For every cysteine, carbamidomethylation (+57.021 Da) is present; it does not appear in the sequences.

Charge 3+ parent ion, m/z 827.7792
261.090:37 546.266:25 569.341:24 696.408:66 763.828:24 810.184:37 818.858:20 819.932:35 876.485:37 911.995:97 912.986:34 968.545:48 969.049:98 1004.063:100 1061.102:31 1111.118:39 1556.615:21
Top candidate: METLALALDMLNRDVVPVVPER
Estimated confidence: 0.90
Next best: nothing close
Modifications: none
Elemental formula: C108H185N29O33S2
Theoretical neutral mass: 2480.3131 Da
Mass error: +1.1 ppm
Matched intensity: 75%
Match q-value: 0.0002
Source protein: Histidine ammonia-lyase (hutH, Q1D6R1)
Organism: Myxococcus xanthus
Precursor neutral mass: 2480.316 Da
Order not shown by the fragments: M1-E2, T3-L4, D9-V16, P17-R22
Ions assigned:
y6 696.408
y14^2 819.932
y15^2 +L 876.485
y16^2 +A 911.995
y17^2 +L 968.545
y18^2 +A 1004.063
y20^2 +TL 1111.118
b2 +ME 261.090
b5 +TLA 546.266
y17^2 13C 969.049

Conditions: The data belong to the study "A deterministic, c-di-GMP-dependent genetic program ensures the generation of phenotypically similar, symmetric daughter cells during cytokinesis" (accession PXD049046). The sample was sourced from Myxococcus xanthus. Recorded for this sample: material: cells; treatment: biotin 100 µM and cephalexin 35 µg/ml; time: 4 h; medium: 1% CTT liquid medium; extract: streptavidin enrichment of biotinylated proteins, on-bead tryptic digest. Digest: trypsin. Setup: Orbitrap Exploris 480, HCD.